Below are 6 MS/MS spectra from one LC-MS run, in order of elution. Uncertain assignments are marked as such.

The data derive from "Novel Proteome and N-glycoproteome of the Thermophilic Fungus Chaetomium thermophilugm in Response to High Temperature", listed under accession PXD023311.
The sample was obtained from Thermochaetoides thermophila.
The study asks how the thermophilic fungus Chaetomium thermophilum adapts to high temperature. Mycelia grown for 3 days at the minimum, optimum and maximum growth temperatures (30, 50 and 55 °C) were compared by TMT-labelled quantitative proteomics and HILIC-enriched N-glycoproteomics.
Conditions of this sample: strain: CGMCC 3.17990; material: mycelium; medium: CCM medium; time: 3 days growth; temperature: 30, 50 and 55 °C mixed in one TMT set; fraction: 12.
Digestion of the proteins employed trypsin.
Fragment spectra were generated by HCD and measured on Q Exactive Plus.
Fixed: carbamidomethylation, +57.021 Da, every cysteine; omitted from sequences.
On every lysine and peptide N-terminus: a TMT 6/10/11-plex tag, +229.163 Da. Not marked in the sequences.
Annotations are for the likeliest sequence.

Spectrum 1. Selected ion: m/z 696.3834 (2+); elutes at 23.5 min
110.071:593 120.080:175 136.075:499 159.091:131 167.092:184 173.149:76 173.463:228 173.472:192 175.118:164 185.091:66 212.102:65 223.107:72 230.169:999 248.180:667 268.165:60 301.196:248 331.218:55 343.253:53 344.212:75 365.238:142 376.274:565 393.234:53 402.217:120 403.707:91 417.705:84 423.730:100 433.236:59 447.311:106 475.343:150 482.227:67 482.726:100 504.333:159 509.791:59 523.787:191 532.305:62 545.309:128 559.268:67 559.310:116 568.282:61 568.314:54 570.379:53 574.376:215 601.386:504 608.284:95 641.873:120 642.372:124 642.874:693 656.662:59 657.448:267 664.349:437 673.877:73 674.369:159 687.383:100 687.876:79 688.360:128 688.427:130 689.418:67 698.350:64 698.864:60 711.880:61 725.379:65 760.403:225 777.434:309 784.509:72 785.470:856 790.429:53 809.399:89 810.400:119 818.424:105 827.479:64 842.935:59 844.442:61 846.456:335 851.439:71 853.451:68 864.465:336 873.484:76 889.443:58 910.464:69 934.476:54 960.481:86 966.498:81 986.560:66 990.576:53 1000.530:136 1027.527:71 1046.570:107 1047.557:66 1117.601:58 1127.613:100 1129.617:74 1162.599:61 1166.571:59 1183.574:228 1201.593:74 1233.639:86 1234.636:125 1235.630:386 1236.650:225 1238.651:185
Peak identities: y1 +R at 175.118, y7 at 934.476, y8 +L at 1047.557, b1 +N at 344.212, b3 +LI at 570.379, b5 +QE at 827.479, F immonium at 120.080, whole tag at 230.169
Proposed sequence: NLIQEFNQR as its M+1 isotope
Probability: 45%

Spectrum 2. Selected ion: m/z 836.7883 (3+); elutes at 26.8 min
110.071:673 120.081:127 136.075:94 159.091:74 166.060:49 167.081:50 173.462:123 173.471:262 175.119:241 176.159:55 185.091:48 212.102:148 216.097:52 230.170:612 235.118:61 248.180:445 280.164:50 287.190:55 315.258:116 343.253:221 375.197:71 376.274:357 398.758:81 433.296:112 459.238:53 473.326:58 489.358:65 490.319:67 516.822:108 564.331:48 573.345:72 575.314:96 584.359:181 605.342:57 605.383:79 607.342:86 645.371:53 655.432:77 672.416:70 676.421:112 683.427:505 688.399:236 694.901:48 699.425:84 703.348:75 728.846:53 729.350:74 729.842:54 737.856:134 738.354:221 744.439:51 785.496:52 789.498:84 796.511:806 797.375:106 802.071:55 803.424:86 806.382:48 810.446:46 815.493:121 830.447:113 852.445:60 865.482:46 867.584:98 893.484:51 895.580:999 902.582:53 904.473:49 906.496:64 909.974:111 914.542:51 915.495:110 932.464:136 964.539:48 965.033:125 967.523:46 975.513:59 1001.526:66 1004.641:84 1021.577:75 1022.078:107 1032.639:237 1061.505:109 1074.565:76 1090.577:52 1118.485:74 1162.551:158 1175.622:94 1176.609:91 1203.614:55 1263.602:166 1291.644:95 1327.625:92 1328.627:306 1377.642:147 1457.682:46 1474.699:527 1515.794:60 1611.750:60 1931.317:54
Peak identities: y1 +R at 175.119, y3 +AE at 375.197, y5 +SI at 575.314, y6 +I at 688.399, y7 +D at 803.424, y8 +E at 932.464, y9 +E at 1061.505, y10 +T at 1162.551, y11 +T at 1263.602, y12 +N at 1377.642, y13 +P at 1474.699, y13^2 at 737.856, y14 +H at 1611.750, y14^2 at 806.382, b1 +G at 287.190, b4 +PLS at 584.359, b5 +V at 683.427, b6 +L at 796.511, b7 +V at 895.580, b8 +H at 1032.639, b8^2 at 516.822, b15^2 at 909.974, y13-17 at 1457.682, y13-18^2 at 728.846, y14-18^2 at 797.375, b17-17^2 at 1001.526, a5 at 655.432, a7 at 867.584, a8 at 1004.641, parent-17^3 at 830.447, int PN at 212.102, int NT at 216.097, int HP at 235.118, H immonium at 110.071, whole tag at 230.170, y13-18^2 isotope at 729.350, y13^2 isotope at 738.354
Proposed sequence: GPLSVLVHPNTTEEDISIAER as its M+2 isotope
Probability: 90%
Formula: C106[13C]4H181N28[15N]O37
Calculated mass: 2505.3278 Da

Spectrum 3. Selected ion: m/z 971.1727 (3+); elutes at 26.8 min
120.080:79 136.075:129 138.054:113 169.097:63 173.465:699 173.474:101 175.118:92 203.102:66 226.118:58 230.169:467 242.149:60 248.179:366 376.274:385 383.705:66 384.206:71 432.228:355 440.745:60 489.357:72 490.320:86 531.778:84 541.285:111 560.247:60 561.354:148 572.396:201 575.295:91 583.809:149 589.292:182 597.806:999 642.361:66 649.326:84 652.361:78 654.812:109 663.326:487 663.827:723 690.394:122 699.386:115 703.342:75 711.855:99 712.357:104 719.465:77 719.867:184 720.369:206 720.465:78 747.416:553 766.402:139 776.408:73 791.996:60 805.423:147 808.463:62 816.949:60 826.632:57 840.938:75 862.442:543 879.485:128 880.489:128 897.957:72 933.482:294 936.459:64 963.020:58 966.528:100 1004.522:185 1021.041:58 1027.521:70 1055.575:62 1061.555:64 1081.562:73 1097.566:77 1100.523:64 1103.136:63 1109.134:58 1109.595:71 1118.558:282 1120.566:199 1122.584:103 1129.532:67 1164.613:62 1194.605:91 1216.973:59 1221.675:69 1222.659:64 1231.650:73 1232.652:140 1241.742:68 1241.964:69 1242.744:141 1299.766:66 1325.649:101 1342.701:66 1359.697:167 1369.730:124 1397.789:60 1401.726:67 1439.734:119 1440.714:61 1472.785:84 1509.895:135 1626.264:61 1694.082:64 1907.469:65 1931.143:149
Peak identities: y1 +K at 376.274, y2 +N at 490.320, y3 +A at 561.354, y4 +E at 690.394, y5 +G at 747.416, y6 +N[+0.9840] at 862.442, y7 +A at 933.482, y8 +A at 1004.522, y9 +N at 1118.558, y10 +I at 1231.650, y12 +GA at 1359.697, y13 +I at 1472.785, b4 at 652.361, b5 +N at 766.402, b5^2 at 383.705, b6 +I at 879.485, b7 +S at 966.528, b9 +NN at 1194.605, b9^2 at 597.806, b10 +M at 1325.649, b10^2 at 663.326, b11^2 +L at 719.867, b12^2 +I at 776.408, b8-18^2 at 531.778, b9-17^2 at 589.292, b10-17^2 at 654.812, int IGA at 242.149, whole tag at 230.169, b5^2 isotope at 384.206, b10^2 isotope at 663.827, b11^2 isotope at 720.369, b6 isotope at 880.489, y10 isotope at 1232.652
Proposed sequence: GHLDNISNNMLIGAINAAN[+0.9840]GEANK as its M+1 isotope
Probability: 90%
Formula: C117[13C]8H206N34[15N]2O41S
Calculated mass: 2909.5071 Da

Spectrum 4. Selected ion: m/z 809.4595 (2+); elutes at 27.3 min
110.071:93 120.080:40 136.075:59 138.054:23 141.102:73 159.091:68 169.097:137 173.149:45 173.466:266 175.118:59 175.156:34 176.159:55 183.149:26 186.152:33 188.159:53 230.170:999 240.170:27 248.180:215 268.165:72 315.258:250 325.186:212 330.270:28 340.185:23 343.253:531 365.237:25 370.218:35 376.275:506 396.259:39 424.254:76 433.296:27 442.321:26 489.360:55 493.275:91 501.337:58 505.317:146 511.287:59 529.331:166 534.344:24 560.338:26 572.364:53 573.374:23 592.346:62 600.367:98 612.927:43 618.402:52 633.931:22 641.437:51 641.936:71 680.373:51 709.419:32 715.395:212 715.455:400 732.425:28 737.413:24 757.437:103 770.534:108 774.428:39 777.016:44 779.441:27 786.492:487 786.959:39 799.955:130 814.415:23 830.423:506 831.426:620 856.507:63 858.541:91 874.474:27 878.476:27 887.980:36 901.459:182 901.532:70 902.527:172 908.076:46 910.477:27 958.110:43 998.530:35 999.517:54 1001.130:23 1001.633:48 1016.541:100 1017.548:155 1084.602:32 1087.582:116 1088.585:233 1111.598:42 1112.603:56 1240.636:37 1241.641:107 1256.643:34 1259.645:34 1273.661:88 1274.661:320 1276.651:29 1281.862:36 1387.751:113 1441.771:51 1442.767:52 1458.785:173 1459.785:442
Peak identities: y1 +K at 376.275, y2 +E at 505.317, y3 +L at 618.402, y4 +P at 715.455, y5 +A at 786.492, y7 +DD at 1016.541, y8 +A at 1087.582, y9 +W at 1273.661, b1 +L at 343.253, b2 +W at 529.331, b3 +A at 600.367, b4 +D at 715.395, b5 +D at 830.423, b6 +A at 901.459, b8 +PL at 1111.598, b9 +E at 1240.636, y7-17 at 999.517, y9-17 at 1256.643, a1 at 315.258, a2 at 501.337, int PLE at 340.185, W immonium at 159.091, whole tag at 230.170, b5 isotope at 831.426, y7 isotope at 1017.548, y8 isotope at 1088.585, b8 isotope at 1112.603, b9 isotope at 1241.641, y9 isotope at 1274.661
Proposed sequence: LWADDAPLEK as its M+2 isotope
Probability: 99%
Formula: C69[13C]8H120N14[15N]2O21
Calculated mass: 1614.9023 Da

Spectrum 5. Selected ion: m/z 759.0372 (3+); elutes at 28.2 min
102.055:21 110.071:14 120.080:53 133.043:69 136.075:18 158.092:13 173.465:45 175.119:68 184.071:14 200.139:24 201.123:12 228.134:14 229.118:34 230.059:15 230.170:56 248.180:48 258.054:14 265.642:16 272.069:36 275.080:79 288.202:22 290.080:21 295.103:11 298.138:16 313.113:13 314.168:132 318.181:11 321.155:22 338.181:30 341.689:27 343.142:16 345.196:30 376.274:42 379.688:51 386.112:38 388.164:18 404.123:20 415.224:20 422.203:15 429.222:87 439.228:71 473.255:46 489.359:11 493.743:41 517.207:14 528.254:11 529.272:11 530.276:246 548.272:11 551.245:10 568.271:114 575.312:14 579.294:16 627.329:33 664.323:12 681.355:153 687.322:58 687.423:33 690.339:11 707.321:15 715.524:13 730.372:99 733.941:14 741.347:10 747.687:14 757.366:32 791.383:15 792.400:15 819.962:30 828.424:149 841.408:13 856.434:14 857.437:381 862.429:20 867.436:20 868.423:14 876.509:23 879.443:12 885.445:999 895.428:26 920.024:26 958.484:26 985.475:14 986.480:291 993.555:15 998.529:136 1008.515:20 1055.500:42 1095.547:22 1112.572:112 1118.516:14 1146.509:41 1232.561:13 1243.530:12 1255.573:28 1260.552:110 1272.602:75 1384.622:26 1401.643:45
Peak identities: y1 +R at 175.119, y2 +Y at 338.181, y3 +T at 439.228, y4 +E at 568.271, y5 +I at 681.355, y6 +F at 828.424, y7 +G at 885.445, y8 +I at 998.529, y9 +N at 1112.572, y10 +C at 1272.602, y11 +E at 1401.643, b1 +D at 345.196, b2 +Q at 473.255, b3 +G at 530.276, b4 +P at 627.329, y1-17 at 158.092, y2-17 at 321.155, y3-17 at 422.203, y4-17 at 551.245, y5-17 at 664.323, y7-18 at 867.436, y7-17 at 868.423, y9-17 at 1095.547, y9-17^2 at 548.272, y10-17 at 1255.573, y11-17 at 1384.622, int NI-28 at 200.139, int VE-28 at 201.123, int NI at 228.134, int VE at 229.118, int EC-18 at 272.069, int CN at 275.080, int EC at 290.080, int IGF at 318.181, int ECN-18 at 386.112, int CNI at 388.164, int ECN at 404.123, int ECNI at 517.207, E immonium at 102.055, F immonium at 120.080, C(cam) immonium at 133.043, Y immonium at 136.075, whole tag at 230.170
Proposed sequence: DQGPM[+15.9949]VECNIGFIETYR as its M+1 isotope
Probability: 90%
Formula: C95[13C]4H153N24[15N]O32S2
Calculated mass: 2273.0659 Da

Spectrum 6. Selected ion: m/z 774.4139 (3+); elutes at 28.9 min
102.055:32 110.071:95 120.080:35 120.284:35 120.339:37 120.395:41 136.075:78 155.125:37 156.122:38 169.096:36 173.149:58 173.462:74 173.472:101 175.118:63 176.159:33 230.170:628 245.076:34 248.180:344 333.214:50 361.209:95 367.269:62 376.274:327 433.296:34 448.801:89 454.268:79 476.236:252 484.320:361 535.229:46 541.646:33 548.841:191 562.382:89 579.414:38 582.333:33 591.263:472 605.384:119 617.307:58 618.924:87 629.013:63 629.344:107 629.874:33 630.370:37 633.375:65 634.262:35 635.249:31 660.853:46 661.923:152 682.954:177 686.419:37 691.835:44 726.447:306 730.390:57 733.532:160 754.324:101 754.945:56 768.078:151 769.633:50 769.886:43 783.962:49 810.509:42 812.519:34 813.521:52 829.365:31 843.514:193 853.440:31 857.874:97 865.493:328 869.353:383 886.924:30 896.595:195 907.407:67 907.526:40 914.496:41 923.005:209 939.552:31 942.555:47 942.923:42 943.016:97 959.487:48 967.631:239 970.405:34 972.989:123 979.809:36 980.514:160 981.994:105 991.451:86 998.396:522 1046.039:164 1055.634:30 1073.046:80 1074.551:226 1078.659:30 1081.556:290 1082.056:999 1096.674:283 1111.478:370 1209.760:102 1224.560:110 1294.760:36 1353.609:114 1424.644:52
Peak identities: y1 +K at 376.274, y2 +K at 733.532, y2^2 at 367.269, y3 +Y at 896.595, y3^2 at 448.801, y4 +A at 967.631, y4^2 at 484.320, y5 +E at 1096.674, y5^2 at 548.841, y6 +I at 1209.760, y6^2 at 605.384, y7^2 +L at 661.923, y8^2 +E at 726.447, y9^2 +D at 783.962, y10^2 +Y at 865.493, y11^2 +D at 923.005, y12^2 +D at 980.514, b1 +M at 361.209, b2 +D at 476.236, b3 +D at 591.263, b4 +Y at 754.324, b5 +D at 869.353, b6 +E at 998.396, b7 +L at 1111.478, b8 +I at 1224.560, b9 +E at 1353.609, b10 +A at 1424.644, b12^2 +YK at 972.989, y5-18 at 1078.659, y11-17^2 at 914.496, a1 at 333.214, a6 at 970.405, parent-18^3 at 768.078, int DE at 245.076, E immonium at 102.055, Y immonium at 136.075, whole tag at 230.170
Proposed sequence: MDDYDELIEAYKK as its M+1 isotope
Probability: 99%
Formula: C96[13C]12H169N18[15N]3O32S
Calculated mass: 2319.2277 Da